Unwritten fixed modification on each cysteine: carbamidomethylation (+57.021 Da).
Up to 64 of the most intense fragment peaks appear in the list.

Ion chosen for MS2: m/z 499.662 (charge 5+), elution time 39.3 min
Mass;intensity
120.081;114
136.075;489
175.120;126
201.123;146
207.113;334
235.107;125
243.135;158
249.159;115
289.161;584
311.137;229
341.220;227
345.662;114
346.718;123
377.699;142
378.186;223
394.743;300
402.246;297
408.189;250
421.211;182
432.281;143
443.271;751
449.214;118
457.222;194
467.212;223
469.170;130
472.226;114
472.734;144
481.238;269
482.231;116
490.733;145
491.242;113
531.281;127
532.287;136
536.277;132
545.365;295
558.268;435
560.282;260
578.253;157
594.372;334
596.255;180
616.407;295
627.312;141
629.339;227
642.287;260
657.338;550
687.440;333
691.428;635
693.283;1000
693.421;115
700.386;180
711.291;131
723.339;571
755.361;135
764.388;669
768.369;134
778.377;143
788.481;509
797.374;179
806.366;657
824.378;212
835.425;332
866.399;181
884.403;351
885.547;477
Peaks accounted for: y_3 at 341.220, y_4 2+ at 249.159, y_5 at 594.372, y_6 at 691.428, y_7 at 788.481, y_7 2+ at 394.743, y_8 at 885.547, y_8 2+ at 443.271, b_2 at 243.135, b_6 at 711.291, b_7 at 824.378, b_4-H2O at 449.214, b_5-H2O at 578.253, b_6-H2O at 693.283, b_7-H2O at 806.366, internal-EPPP at 421.211, internal-SHED at 469.170, internal-PPPEH at 558.268, internal-PPEHV at 560.282, internal-PPPEHV at 657.338
Best candidate: ELSHEDLEPPPEHVPPPPRPPK - 90%
Chemical formula: C113H172N30O34
Calculated mass: 2493.2652 Da
Share of listed intensity explained: 43%
Bonds covered: 9 of 21
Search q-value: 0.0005
Species: Rattus norvegicus
Residues whose order the peaks leave open: E1-L2, S3-D6, E8-V14, P20-K22

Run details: Source species: Rattus norvegicus. Digested with trypsin. The spectra come from Orbitrap Exploris 480, and fragmentation was by HCD.